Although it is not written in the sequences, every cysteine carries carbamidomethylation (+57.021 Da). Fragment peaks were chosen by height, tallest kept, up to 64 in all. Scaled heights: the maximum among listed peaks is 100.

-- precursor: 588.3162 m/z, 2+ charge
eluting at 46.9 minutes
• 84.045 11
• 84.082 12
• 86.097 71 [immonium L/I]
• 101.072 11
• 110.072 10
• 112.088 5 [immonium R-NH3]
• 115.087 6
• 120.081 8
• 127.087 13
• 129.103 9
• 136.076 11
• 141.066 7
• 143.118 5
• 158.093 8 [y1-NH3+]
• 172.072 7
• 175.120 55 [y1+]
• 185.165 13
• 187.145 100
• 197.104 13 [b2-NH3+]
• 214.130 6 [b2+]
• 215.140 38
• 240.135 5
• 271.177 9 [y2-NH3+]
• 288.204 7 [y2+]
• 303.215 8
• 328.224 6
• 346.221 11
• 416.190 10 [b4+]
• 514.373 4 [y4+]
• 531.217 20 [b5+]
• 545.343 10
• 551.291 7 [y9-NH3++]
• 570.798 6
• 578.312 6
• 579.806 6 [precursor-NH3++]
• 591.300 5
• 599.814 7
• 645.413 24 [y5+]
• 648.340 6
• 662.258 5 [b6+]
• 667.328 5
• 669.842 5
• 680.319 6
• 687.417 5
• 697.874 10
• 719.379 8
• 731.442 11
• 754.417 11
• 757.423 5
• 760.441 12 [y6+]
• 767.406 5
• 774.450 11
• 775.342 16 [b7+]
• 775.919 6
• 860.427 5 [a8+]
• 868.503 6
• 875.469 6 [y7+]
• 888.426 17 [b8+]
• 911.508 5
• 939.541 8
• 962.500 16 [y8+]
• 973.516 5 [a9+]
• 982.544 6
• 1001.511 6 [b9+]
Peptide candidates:
1) GRSDDMLIIR, 0.99
Monoisotopic mass: 1174.6128 Da
Precursor mass error: +4.3 ppm
Cleavages seen: 8 of 9
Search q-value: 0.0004
Measured neutral mass: 1174.618 Da

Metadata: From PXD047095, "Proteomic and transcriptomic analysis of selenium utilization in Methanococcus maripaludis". The sample derives from Methanococcus maripaludis. Protease: trypsin. Mass spectrometer: Q Exactive. Fragmentation method: HCD.